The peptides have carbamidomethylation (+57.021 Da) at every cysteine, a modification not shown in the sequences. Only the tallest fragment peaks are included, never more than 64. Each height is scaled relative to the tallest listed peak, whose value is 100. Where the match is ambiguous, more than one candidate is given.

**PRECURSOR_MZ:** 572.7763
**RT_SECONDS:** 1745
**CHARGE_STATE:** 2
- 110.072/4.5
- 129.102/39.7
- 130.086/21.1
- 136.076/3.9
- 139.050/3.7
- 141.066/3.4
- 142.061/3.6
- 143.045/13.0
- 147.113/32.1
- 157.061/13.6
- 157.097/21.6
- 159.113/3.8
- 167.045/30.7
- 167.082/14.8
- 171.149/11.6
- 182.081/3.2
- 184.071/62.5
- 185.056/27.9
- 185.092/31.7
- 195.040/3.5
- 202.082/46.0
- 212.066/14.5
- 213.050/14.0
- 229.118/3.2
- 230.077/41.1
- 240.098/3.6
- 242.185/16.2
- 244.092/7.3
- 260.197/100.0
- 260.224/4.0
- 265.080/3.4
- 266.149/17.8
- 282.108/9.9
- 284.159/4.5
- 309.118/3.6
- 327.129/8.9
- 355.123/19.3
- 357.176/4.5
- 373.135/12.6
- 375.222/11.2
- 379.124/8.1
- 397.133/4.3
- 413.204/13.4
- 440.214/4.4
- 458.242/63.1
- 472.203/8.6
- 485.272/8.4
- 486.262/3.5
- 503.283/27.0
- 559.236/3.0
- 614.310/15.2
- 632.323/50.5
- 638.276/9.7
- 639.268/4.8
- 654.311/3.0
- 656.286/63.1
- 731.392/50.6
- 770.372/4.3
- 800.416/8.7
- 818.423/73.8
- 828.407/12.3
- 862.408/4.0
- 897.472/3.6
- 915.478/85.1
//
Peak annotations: 129.102 -> y(1)-H2O | 130.086 -> y(1)-NH3 | 147.113 -> y(1) | 157.097 -> internal-PS-CO | 167.082 -> internal-PS-H2O | 185.092 -> internal-PS | 202.082 -> a(2) | 212.066 -> b(2)-H2O | 213.050 -> b(2)-NH3 | 229.118 -> internal-VQ[Deamidated] | 230.077 -> b(2) | 242.185 -> y(2)-H2O | 244.092 -> internal-QD | 260.197 -> y(2) | 266.149 -> internal-PSV-H2O | 284.159 -> internal-PSV | 309.118 -> b(3)-H2O | 327.129 -> b(3) | 357.176 -> internal-VQ[Deamidated]Q | 373.135 -> internal-Q[Deamidated]QD | 375.222 -> y(3) | 397.133 -> b(4)-NH3 | 413.204 -> internal-PSVQ[Deamidated] | 458.242 -> y(8)++ | 472.203 -> internal-VQ[Deamidated]QD | 485.272 -> y(4)-H2O | 503.283 -> y(4) | 614.310 -> y(5)-H2O | 632.323 -> y(5) | 656.286 -> internal-PSVQ[Deamidated]QD | 731.392 -> y(6) | 800.416 -> y(7)-H2O | 818.423 -> y(7) | 897.472 -> y(8)-H2O | 915.478 -> y(8)
Leading candidate: NDPSVQ[Deamidated]QDIK
P(correct): 0.99
PTMs: deamidation on Q6; Calculated mass: 1143.5408 Da; Error: -2.4 ppm; Explained intensity: 77%; Bond coverage: 8 of 9; Measured neutral mass: 1143.538 Da

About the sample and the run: The sample originates from Homo sapiens. Fragmentation was done with HCD.